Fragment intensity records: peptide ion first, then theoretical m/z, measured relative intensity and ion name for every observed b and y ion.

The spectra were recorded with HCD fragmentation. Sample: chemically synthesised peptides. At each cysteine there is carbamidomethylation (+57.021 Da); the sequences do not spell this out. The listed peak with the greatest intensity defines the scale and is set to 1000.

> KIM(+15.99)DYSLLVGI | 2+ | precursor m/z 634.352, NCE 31
(1136.602,70)(b10+)  (1079.581,120)(b9+)  (980.512,920)(b8+)  (879.482,10)(y8+)  (867.428,1000)(b7+)
(754.344,210)(b6+)  (667.312,70)(b5+)  (504.249,50)(b4+)  (490.760,30)(b8++)  (434.218,10)(b7++)
(401.276,20)(y4+)  (389.222,30)(b3+)  (377.676,20)(b6++)  (288.192,180)(y3+)  (189.123,530)(y2+)
(132.102,210)(y1+)

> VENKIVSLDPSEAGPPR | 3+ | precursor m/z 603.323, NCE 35
(1224.622,30)(y12+)  (1125.553,40)(y11+)  (1038.521,20)(y10+)  (998.552,160)(b9+)  (925.437,140)(y9+)
(883.525,60)(b8+)  (810.410,1000)(y8+)  (770.441,250)(b7+)  (713.358,720)(y7+)  (683.409,210)(b6+)
(626.326,520)(y6+)  (584.340,330)(b5+)  (548.306,10)(b10++)  (499.779,30)(b9++)  (497.283,970)(y5+)
(471.256,180)(b4+)  (463.222,20)(y9++)  (426.246,820)(y4+)  (405.709,460)(y8++)  (369.224,250)(y3+)
(357.182,20)(y7++)  (343.161,100)(b3+)  (342.208,10)(b6++)  (272.172,70)(y2+)  (229.118,260)(b2+)
(213.627,20)(y4++)  (185.116,40)(y3++)  (175.119,90)(y1+)

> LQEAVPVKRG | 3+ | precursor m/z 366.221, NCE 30
(855.505,90)(y8+)  (726.462,150)(y7+)  (655.425,110)(y6+)  (556.357,1000)(y5+)  (459.304,80)(y4+)
(428.256,80)(y8++)  (371.193,90)(b3+)  (363.735,20)(y7++)  (360.235,70)(y3+)  (328.216,50)(y6++)
(278.682,390)(y5++)  (242.150,10)(b2+)  (232.140,10)(y2+)

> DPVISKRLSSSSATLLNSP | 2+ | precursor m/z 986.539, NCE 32
(1542.849,50)(b15+)  (1328.717,80)(b13+)  (1170.648,30)(b11+)  (1083.616,30)(b10+)  (996.584,60)(b9+)
(929.026,270)(y18++)  (909.552,60)(b8+)  (885.491,280)(b17++)  (828.470,300)(b16++)  (796.468,60)(b7+)
(771.928,350)(b15++)  (715.398,380)(y7+)  (664.862,130)(b13++)  (640.366,30)(b6+)  (629.344,30)(b12++)
(585.828,30)(b11++)  (512.271,80)(b5+)  (430.230,30)(y4+)  (425.239,220)(b4+)  (317.146,100)(y3+)
(312.155,1000)(b3+)  (213.087,340)(b2+)  (203.103,380)(y2+)  (116.071,250)(y1+)

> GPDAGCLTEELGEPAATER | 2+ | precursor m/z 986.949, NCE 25
(1632.753,163)(y15+)  (1575.732,41)(y14+)  (1568.690,41)(b16+)  (1415.701,204)(y13+)  (1329.563,428)(b13+)
(1302.617,510)(y12+)  (1201.570,306)(y11+)  (1143.499,265)(b11+)  (1072.527,306)(y10+)  (1030.415,102)(b10+)
(958.439,102)(y18++)  (943.484,326)(y9+)  (901.372,102)(b9+)  (830.400,796)(y8+)  (788.370,41)(y14++)
(773.379,143)(y7+)  (772.329,102)(b8+)  (671.282,163)(b7+)  (644.336,1000)(y6+)  (558.198,102)(b6+)
(476.246,41)(y4+)  (405.209,143)(y3+)  (341.146,102)(b4+)  (304.162,41)(y2+)  (270.108,102)(b3+)
(175.119,82)(y1+)

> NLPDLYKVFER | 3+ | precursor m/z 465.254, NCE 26
(954.541,10)(y7+)  (841.457,20)(y6+)  (678.393,30)(y5+)  (640.356,20)(y10++)  (583.814,1000)(y9++)
(550.298,40)(y4+)  (535.287,100)(y8++)  (477.774,50)(y7++)  (451.230,30)(y3+)  (421.232,10)(y6++)
(228.134,60)(b2+)  (175.119,10)(y1+)

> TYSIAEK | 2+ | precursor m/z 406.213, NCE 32
(710.372,170)(y6+)  (547.309,1000)(y5+)  (460.277,130)(y4+)  (352.150,30)(b3+)  (347.193,640)(y3+)
(276.155,260)(y2+)  (265.118,150)(b2+)  (147.113,300)(y1+)

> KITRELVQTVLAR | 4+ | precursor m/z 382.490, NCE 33
(968.589,10)(b8+)  (840.530,50)(b7+)  (741.462,40)(b6+)  (628.378,10)(b5+)  (559.356,40)(y5+)
(535.322,20)(b9++)  (484.798,70)(b8++)  (458.309,100)(y4+)  (420.769,200)(b7++)  (371.235,130)(b6++)
(359.240,1000)(y3+)  (314.692,30)(b5++)  (246.156,300)(y2+)  (180.124,30)(y3++)  (175.119,340)(y1+)

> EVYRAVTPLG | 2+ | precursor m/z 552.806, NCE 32
(876.494,160)(y8+)  (819.436,1000)(b7+)  (718.388,170)(b6+)  (619.320,70)(b5+)  (458.748,100)(b8++)
(387.224,90)(y4+)  (286.176,500)(y3+)  (229.118,60)(b2+)  (189.123,100)(y2+)

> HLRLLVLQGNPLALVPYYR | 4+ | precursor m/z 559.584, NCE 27
(1144.695,20)(b10+)  (881.488,260)(y7+)  (845.572,10)(b7+)  (819.514,20)(b15++)  (810.451,130)(y6+)
(769.980,240)(b14++)  (732.488,20)(b6+)  (713.438,710)(b13++)  (697.367,130)(y5+)  (677.919,190)(b12++)
(633.419,10)(b5+)  (621.378,50)(b11++)  (598.298,1000)(y4+)  (572.851,770)(b10++)  (515.830,50)(b9++)
(501.246,30)(y3+)  (487.319,40)(b8++)  (475.961,70)(b13+++)  (452.282,60)(b12+++)  (423.290,20)(b7++)
(414.587,100)(b11+++)  (382.237,100)(b10+++)  (349.187,20)(y5++)  (299.653,150)(y4++)  (175.119,20)(y1+)